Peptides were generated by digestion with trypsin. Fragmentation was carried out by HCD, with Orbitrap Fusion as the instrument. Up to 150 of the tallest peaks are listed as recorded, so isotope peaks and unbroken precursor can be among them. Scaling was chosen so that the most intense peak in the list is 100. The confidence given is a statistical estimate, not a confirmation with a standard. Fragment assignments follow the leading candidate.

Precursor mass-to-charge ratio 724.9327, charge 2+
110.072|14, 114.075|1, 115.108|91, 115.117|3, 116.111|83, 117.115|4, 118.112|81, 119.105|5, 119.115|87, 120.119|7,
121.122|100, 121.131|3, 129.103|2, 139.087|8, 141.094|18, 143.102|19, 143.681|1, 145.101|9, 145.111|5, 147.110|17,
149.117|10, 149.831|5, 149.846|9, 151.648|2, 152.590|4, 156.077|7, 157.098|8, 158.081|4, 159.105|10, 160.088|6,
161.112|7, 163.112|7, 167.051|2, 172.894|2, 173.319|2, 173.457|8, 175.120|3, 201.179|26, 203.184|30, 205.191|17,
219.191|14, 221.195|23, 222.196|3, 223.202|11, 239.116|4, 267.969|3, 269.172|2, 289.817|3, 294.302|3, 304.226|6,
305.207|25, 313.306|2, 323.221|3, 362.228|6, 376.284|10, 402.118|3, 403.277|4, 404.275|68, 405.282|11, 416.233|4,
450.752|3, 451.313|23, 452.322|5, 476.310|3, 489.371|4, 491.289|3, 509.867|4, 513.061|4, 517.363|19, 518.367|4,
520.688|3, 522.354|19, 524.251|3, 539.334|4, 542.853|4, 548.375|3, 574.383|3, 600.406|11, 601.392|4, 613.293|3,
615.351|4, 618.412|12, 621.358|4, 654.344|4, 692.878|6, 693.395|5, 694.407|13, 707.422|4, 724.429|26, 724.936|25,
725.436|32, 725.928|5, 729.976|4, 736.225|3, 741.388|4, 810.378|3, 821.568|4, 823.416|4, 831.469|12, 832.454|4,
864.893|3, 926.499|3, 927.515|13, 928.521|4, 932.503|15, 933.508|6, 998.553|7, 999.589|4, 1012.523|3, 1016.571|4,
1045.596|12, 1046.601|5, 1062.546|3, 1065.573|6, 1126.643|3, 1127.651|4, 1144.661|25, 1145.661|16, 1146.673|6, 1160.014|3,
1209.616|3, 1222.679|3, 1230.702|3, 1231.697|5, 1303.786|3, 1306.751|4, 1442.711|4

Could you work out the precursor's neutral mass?
Neutral mass = 2 × (m/z − 1.00728) = 1447.851 Da.

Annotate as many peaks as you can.
m/z 451.313: y1 +K(+304.21)
m/z 522.354: y2 +A
m/z 694.407: y4 +GD
m/z 831.469: y5 +H
m/z 416.233: y5++
m/z 932.503: y6 +T
m/z 1045.596: y7 +I
m/z 404.275: b1 +(+304.21)-V
m/z 517.363: b2 +I
m/z 618.412: b3 +T
m/z 927.515: b6 +HGD
m/z 998.553: b7 +A
m/z 600.406: b3-H2O
m/z 376.284: a1
m/z 489.371: a2
m/z 724.936: prec++
m/z 110.072: Imm-H
m/z 115.108: tag reporter
m/z 115.117: tag reporter
m/z 116.111: tag reporter
m/z 117.115: tag reporter
m/z 118.112: tag reporter
m/z 119.105: tag reporter
m/z 119.115: tag reporter
m/z 120.119: tag reporter
m/z 121.122: tag reporter
m/z 405.282: b1 13C
m/z 518.367: b2 13C
m/z 725.436: prec++ 13C
m/z 928.521: b6 13C
m/z 933.508: y6 13C
m/z 1046.601: y7 13C

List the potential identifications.
(+304.21)-VITHGDAK(+304.21) - 0.98